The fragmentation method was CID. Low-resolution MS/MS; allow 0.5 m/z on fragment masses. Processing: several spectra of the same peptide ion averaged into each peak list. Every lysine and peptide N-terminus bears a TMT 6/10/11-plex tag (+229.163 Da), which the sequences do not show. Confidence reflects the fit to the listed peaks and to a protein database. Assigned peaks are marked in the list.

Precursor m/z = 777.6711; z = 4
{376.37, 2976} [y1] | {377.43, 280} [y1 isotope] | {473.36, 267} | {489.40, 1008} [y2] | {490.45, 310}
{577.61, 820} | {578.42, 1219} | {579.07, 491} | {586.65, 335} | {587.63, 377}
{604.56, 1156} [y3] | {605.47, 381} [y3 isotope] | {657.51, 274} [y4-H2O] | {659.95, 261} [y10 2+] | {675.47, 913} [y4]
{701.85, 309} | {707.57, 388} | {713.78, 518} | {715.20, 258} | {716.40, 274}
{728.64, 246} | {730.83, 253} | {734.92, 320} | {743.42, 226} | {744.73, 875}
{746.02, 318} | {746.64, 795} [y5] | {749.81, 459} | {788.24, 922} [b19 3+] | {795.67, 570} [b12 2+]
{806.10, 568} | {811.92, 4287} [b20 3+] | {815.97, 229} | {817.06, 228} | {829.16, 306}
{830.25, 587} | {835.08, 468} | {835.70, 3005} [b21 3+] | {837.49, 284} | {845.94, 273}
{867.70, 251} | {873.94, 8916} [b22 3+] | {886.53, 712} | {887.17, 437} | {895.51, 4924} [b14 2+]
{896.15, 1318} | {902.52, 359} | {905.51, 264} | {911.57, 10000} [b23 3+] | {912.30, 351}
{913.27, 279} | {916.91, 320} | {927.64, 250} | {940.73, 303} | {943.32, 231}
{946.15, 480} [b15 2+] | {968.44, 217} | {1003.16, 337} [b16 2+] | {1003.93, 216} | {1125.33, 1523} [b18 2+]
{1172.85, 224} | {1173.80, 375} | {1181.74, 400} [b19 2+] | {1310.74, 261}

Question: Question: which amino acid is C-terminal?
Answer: Lysine [K].

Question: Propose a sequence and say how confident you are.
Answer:
- VHTVLISTQHDETVTNDEIAADLK (confidence 99%)

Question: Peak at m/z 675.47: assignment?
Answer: m/z 675.47 = y4; the last 4 residues (ADLK), charge 1+.

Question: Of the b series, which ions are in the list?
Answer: b12, b14, b15, b16, b18, b19, b20, b21, b22 and b23.

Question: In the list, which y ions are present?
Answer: y1, y2, y3, y4, y5 and y10.